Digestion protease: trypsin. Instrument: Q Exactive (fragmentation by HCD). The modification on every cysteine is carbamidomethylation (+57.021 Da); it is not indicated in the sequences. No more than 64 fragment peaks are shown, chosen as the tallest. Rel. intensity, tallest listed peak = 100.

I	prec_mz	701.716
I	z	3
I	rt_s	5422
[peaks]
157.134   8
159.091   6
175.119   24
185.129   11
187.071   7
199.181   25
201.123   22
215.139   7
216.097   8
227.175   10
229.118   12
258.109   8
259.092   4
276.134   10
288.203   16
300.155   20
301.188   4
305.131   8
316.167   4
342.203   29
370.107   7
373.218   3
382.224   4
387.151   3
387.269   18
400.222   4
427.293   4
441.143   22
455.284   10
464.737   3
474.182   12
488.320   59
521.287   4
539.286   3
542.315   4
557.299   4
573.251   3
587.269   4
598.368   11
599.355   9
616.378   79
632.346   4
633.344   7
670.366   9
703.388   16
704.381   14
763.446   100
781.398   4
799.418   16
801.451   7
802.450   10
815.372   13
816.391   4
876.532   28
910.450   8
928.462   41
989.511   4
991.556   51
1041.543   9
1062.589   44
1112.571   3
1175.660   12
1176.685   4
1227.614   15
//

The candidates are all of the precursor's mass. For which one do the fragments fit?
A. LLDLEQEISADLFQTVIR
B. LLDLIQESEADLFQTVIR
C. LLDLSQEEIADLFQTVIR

Option C. How many b and y ions does each candidate match? 16 for A, 16 for B and 21 for C.

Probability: 99%
Assigned peaks:
175.119,y1
288.203,y2
387.269,y3
488.320,y4
616.378,y5
763.446,y6
382.224,y6(2+)
876.532,y7
991.556,y8
1062.589,y9
1175.660,y10
227.175,b2
342.203,b3
455.284,b4
542.315,b5
670.366,b6
799.418,b7
928.462,b8
1041.543,b9
1112.571,b10
1227.614,b11
598.368,y5-H2O
599.355,y5-NH3
373.218,y6-H2O(2+)
781.398,b7-H2O
910.450,b8-H2O
199.181,a2
427.293,a4
157.134,internal IA-CO
185.129,internal IA
187.071,internal AD
201.123,internal LS
216.097,internal SQ
229.118,internal LD
258.109,internal QE
259.092,internal EE
276.134,internal FQ
300.155,internal IAD
387.151,internal QEE
474.182,internal SQEE